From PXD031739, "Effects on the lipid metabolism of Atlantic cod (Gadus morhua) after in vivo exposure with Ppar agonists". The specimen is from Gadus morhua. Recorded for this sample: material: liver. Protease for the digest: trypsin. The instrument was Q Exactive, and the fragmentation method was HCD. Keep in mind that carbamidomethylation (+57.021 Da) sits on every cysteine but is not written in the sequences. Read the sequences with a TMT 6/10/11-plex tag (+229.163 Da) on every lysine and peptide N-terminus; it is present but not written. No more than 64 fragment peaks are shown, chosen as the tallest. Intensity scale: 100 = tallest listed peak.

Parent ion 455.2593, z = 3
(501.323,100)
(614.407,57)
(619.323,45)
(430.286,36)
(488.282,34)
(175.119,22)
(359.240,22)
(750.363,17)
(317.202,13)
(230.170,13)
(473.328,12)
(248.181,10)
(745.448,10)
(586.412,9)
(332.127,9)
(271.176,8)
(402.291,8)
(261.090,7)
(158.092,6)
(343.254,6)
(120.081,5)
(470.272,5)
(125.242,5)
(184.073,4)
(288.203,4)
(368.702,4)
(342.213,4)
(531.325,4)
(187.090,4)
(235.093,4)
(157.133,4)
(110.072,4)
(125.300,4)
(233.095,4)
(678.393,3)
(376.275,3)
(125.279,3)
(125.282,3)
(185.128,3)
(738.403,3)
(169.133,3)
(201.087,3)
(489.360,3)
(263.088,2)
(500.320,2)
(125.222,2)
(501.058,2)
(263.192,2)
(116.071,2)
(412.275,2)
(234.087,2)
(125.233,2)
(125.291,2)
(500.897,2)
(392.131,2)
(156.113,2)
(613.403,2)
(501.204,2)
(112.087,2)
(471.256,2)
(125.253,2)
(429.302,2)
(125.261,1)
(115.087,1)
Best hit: SLALMMEALR [confident, 99%]
Modifications: only the fixed ones
Monoisotopic mass: 1362.7566 Da
Protein: Serpin peptidase inhibitor, clade G (C1 inhibitor), member 1 (A0A8C4ZHL1)
Protein positions: 360-369
Observed mass: 1362.756 Da
Order taken from the database: none
Peak labels: 112.087 imm R-NH3, 157.133 LA-CO internal, 158.092 y1-NH3, 175.119 y1, 185.128 LA internal, 201.087 EA internal, 230.170 cleaved tag, 233.095 ME-CO internal, 235.093 MM-CO internal, 261.090 ME internal, 263.088 MM internal, 271.176 y2-NH3, 288.203 y2, 317.202 b1, 332.127 MEA internal, 342.213 y3-NH3, 359.240 y3, 392.131 MME internal, 402.291 a2, 412.275 b2-H2O, 430.286 b2, 470.272 y4-H2O, 471.256 y4-NH3, 473.328 a3, 488.282 y4, 501.323 b3, 586.412 a4, 614.407 b4, 619.323 y5, 745.448 b5, 750.363 y6